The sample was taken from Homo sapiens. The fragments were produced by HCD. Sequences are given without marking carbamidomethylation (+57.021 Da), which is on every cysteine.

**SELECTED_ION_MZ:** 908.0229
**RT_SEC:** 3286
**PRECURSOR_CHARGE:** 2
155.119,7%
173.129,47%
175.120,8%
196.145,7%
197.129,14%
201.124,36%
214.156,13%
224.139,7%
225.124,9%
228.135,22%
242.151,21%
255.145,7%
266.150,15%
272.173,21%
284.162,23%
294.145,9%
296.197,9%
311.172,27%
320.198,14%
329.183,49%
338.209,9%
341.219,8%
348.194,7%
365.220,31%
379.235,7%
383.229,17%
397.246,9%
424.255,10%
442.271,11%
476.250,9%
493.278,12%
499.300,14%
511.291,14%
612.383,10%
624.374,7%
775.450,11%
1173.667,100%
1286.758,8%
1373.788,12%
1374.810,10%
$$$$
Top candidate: TVQLSLPSTLYLGGLPR
ID confidence: 99%
Formula: C83H139N21O24
Matched intensity: 65%
Organism: Homo sapiens
Explained peaks:
m/z 173.129: a2
m/z 175.120: y1
m/z 201.124: b2
m/z 214.156: internal-QL-CO
m/z 228.135: internal-VQ
m/z 242.151: internal-QL
m/z 255.145: y2-NH3
m/z 272.173: y2
m/z 311.172: b3-H2O
m/z 329.183: b3
m/z 341.219: internal-VQL
m/z 424.255: b4-H2O
m/z 442.271: b4
m/z 499.300: y5
m/z 511.291: b5-H2O
m/z 612.383: y6
m/z 624.374: b6-H2O
m/z 775.450: y7
m/z 1173.667: y11
m/z 1286.758: y12